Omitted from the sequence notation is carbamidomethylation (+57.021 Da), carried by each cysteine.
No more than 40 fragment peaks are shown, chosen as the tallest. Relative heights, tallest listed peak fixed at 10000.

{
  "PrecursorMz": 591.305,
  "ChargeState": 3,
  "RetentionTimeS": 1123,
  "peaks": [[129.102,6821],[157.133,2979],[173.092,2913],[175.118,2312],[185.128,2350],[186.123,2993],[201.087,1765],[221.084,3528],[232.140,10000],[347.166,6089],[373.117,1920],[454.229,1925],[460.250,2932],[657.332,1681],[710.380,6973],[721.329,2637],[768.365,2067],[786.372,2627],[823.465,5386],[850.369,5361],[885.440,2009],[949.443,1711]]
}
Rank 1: IAGKPENIVENM(ox)IN(deam)GR
Assignment confidence: near certain
Mods: oxidation on M12 and deamidation on N14; Matched intensity: 76%; Residues the ladder does not order: I1-A2, G3-N7, N11-M12
Peak labels:
157.133 → a2
175.118 → y1
185.128 → b2
186.123 → int. GK
232.140 → y2
347.166 → y3
454.229 → int. PENI
460.250 → y4
657.332 → y6-64
710.380 → b7
721.329 → y6
786.372 → y7-64
823.465 → b8
850.369 → y7
885.440 → y8-64
949.443 → y8

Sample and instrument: Proteins were digested with trypsin. Measurements were performed with Orbitrap Astral as the instrument.